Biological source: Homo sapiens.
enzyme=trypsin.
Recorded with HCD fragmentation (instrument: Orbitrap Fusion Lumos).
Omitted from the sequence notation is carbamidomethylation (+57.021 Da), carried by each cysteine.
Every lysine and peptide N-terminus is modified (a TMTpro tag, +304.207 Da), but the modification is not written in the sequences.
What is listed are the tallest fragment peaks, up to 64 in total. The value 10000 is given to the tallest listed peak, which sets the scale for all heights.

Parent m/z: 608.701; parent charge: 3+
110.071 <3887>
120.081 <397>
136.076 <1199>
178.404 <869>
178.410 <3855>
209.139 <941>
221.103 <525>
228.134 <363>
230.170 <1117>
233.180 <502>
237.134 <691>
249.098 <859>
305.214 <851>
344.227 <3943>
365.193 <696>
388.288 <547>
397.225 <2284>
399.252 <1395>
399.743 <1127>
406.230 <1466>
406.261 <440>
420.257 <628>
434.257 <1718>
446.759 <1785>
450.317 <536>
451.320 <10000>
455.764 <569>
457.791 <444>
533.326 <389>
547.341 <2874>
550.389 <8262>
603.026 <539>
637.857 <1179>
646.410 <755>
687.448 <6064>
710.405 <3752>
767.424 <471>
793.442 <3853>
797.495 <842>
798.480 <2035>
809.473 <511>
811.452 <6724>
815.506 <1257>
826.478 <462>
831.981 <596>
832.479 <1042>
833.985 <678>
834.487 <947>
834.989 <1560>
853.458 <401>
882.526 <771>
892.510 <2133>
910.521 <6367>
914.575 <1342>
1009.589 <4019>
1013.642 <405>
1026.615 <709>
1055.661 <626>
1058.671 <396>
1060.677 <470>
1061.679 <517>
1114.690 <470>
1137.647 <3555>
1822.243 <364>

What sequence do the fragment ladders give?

Precursor neutral mass is 1823.081 Da (m/z 608.701, charge state 3+).

With water plus a proton (19.018) as the starting point, the y ladder from the C-terminus reads:
y1 451.320: +432.302 = K(+304.21)
y2 550.389: +99.069 = V
y3 687.448: +137.059 = H
y4 815.506: +128.058 = Q
y5 914.575: +99.069 = V
y6 1013.642: +99.067 = V
y7 1114.690: +101.048 = T
Final y -> MH+: 709.40 = an unresolved gap

b series (read from the N-terminus; start 1.007, a proton):
b1 434.257: +433.250 = E with the terminal +304.21
b2 547.341: +113.084 = L/I
b3 710.405: +163.064 = Y
b4 811.452: +101.047 = T
b5 910.521: +99.069 = V
b6 1009.589: +99.068 = V
b7 1137.647: +128.058 = Q
The gap from the last b ion to the whole peptide (MH+, less water) is 668.43, which corresponds to an unresolved gap

Match = ELYTVVQHVK, mass (calc.) = 1823.080 Da. The masses do not tell L from I, so that choice is not read from the ladders.

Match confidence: 0.99
Peak assignments: [(110.07, "immonium H"), (136.08, "immonium Y"), (209.14, "int(HV-CO)"), (228.13, "int(VQ)"), (237.13, "int(HV)"), (305.21, "whole tag"), (344.23, "y3++"), (365.19, "int(VQH)"), (399.74, "y4-NH3++"), (406.26, "a1"), (434.26, "b1"), (451.32, "y1"), (457.79, "y5++"), (547.34, "b2"), (550.39, "y2"), (603.03, "precursor-NH3+++"), (637.86, "b8++"), (687.45, "y3"), (710.41, "b3"), (793.44, "b4-H2O"), (797.50, "y4-H2O"), (798.48, "y4-NH3"), (811.45, "b4"), (815.51, "y4"), (882.53, "a5"), (892.51, "b5-H2O"), (910.52, "b5"), (914.58, "y5"), (1009.59, "b6"), (1013.64, "y6"), (1114.69, "y7"), (1137.65, "b7")]